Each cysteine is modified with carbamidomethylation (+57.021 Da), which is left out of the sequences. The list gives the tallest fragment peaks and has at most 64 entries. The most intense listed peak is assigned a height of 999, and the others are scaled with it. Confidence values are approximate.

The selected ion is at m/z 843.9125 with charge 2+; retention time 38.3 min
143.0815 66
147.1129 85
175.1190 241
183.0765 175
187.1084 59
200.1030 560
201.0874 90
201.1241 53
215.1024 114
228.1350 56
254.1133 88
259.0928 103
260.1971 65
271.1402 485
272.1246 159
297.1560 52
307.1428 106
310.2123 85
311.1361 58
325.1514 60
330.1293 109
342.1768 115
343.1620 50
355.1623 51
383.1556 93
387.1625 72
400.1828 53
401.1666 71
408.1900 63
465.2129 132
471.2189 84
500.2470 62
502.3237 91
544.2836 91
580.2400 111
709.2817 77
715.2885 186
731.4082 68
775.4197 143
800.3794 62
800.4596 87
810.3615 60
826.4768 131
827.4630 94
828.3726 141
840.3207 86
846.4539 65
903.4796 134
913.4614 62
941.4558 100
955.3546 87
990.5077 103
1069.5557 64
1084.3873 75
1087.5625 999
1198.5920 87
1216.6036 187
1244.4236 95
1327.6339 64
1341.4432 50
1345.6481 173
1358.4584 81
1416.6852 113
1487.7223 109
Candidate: AQAAEEPSGAGSEELIK [confident]
Mods: none
Chemical formula: C70H115N19O29
Calculated monoisotopic mass: 1685.8108 Da
Error: -0.2 ppm
From protein: Caveolae-associated protein 1 (CAVIN1, Q6NZI2)
Protein's organism: Homo sapiens
Order taken from the database: A1-Q2, G11-E13, E14-L15
Annotation: int AA at 143.0815, y1 at 147.1129, b2-NH3 at 183.0765, b2 at 200.1030, int AE at 201.0874, b3-NH3 at 254.1133, int EE at 259.0928, y2 at 260.1971, b3 at 271.1402, int AAE at 272.1246, b4-NH3 at 325.1514, int AEE at 330.1293, b4 at 342.1768, int QAAE at 400.1828, int AAEE at 401.1666, b5 at 471.2189, y4 at 502.3237, y11²⁺ at 544.2836, y7 at 775.4197, y8 at 846.4539, y9 at 903.4796, y10 at 990.5077, y11-H2O at 1069.5557, y11 at 1087.5625, y12-H2O at 1198.5920, y12 at 1216.6036, y13-H2O at 1327.6339, y13 at 1345.6481, y14 at 1416.6852, y15 at 1487.7223

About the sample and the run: The sample derives from Homo sapiens. The sample: clinical group: histologically normal; time: adult; material: colon; extract: basic reversed-phase peptide fractionation; method: basic reversed-phase fractionation, LTQ Orbitrap Elite; fraction: 13. Fragmentation technique: HCD.